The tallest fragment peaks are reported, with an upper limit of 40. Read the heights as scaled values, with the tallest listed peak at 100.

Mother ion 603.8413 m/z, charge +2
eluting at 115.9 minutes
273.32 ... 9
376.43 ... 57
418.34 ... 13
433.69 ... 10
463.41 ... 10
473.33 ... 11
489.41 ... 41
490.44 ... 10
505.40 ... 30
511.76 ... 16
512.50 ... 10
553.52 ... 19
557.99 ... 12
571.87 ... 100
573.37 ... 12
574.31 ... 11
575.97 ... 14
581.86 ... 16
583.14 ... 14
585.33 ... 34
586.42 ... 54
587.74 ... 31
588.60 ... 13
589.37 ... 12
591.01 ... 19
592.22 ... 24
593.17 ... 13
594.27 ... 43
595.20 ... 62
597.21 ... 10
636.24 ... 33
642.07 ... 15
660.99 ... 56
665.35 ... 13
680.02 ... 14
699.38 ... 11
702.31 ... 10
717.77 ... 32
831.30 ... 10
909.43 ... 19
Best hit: AIISWMEK(+229.16)
Certainty: very strong
Chemical formula: C53[13C]4H92N11[15N]O14S | Calculated monoisotopic mass: 1205.6681 Da | Precursor mass error: -0.1 ppm | Share of listed intensity explained: 25% | Bond coverage: 5 of 7 | From protein: Adipocyte enhancer-binding protein 1 (Aebp1, Q640N1) | Location: 737-744 | Precursor neutral mass: 1205.668 Da
Identified fragments:
376.43 → y1
505.40 → y2
636.24 → y3
909.43 → y5
511.76 → y6++
702.31 → b6
831.30 → b7
595.20 → precursor-H2O++

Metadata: organism=Mus musculus. Conditions of this sample: strain: C2C12; material: myoblast cells; treatment: APEX-galectin-1 proximity labeling; extract: streptavidin enrichment of biotinylated proteins. Digested with trypsin. Which instrument and fragmentation? Orbitrap Fusion and CID. MS2 resolution: low (0.5 m/z tolerance).